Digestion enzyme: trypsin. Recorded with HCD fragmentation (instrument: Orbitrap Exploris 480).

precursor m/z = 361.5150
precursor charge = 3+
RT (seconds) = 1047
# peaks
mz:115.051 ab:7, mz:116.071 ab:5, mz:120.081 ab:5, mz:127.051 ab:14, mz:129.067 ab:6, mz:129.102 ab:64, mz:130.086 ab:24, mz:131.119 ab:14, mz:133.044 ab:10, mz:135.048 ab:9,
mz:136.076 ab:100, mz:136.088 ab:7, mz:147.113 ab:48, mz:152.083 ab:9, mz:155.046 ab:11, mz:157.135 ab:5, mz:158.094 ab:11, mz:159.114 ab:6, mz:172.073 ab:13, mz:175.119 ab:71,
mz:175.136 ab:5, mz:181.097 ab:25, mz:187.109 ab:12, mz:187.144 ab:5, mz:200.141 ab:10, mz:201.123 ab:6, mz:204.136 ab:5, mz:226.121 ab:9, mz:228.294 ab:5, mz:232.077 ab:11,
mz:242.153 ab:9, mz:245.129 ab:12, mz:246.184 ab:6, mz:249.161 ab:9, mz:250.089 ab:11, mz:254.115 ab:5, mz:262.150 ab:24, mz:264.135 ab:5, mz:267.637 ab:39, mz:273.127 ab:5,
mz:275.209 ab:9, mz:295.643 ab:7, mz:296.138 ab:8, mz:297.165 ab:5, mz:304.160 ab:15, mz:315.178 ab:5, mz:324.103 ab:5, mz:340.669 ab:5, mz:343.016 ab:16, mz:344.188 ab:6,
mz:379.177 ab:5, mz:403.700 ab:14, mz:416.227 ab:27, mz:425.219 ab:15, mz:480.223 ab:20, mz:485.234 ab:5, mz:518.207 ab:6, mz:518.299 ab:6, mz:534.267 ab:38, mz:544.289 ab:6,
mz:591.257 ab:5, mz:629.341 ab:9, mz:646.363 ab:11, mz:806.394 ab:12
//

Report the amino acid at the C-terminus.
Lysine (K)

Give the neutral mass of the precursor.
1081.523 Da = 3 × (m/z − 1.00728).

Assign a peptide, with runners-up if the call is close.
LYC(+57.02)QENKK
Conf.: 99%

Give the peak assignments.
129.102 y1-H2O; 130.086 y1-NH3; 133.044 imm C(cam); 136.076 imm Y; 147.113 y1; 249.161 a2; 275.209 y2; 403.700 y6++; 485.234 y7++; 518.299 y4; 629.341 y5-NH3; 646.363 y5; 806.394 y6

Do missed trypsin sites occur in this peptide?
Number missed: 1, directly after K7.

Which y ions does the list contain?
y1, y2, y4, y5, y6 and y7.